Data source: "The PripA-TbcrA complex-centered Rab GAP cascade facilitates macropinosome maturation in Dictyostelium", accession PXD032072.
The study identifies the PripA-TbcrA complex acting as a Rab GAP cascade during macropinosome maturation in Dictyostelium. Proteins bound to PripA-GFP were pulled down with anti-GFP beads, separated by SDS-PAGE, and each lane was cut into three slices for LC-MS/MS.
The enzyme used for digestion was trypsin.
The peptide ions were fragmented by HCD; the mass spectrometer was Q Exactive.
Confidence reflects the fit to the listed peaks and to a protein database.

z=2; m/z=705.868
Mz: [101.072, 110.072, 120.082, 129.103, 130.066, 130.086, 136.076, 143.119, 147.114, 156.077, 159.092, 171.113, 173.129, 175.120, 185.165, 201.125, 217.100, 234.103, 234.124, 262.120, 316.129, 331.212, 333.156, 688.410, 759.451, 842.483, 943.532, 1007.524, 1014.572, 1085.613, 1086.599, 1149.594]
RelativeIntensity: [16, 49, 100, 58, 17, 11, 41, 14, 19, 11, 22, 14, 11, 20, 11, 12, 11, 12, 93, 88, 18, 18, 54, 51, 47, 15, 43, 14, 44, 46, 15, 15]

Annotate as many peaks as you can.
y1 +R: 175.12
y3 +VG: 331.21
y6 +PFI: 688.41
y7 +A: 759.45
y9 +TM[+15.9949]: 1007.52
y11 +AA: 1149.59
b2 +NF: 262.12
b3 +A: 333.16
y8-CH4SO: 842.48
y9-CH4SO: 943.53
y10-CH4SO: 1014.57
y11-CH4SO: 1085.61
b3-NH3: 316.13
a2: 234.12
imm F: 120.08

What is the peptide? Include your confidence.
NFAATM[+15.9949]APFIVGR, 99%